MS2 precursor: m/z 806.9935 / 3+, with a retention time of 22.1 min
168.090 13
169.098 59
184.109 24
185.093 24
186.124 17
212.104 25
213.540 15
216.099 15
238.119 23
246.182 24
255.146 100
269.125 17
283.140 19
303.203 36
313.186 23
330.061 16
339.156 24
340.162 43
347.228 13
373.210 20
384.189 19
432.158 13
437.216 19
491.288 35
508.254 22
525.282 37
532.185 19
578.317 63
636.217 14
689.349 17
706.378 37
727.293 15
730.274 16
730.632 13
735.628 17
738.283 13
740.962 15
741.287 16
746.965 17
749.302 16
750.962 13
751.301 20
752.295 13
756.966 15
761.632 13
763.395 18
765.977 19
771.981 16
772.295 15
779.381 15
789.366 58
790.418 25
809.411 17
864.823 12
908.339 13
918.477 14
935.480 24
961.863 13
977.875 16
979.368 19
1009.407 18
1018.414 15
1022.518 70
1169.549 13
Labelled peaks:
246.18,y2
347.23,y3
491.29,y5
578.32,y6
706.38,y7
935.48,y9
1022.52,y10
1169.55,y11
741.29,y14^2
1018.41,y21^2
750.96,y23^3
169.10,b2
283.14,b3
384.19,b4
689.35,y7-NH3
1009.41,y21-H2O^2
255.15,a3
216.10,int. ASG
751.30,y23^3 iso1
Matches:
* APNTPASGANGDGSM(+15.99)SQTQSGSTVK with an iron(III) ion in place of three protons (+52.911 Da); the site is not settled (confidence 90%)
Protein: Protease 1 (P15636) | Observed mass: 2417.959 Da

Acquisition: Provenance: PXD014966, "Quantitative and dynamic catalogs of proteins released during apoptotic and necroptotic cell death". Species sampled: Homo sapiens. Conditions of this sample: time: 7 h; method: label-free. The peptides result from digestion with trypsin. For these spectra the fragmentation method was HCD.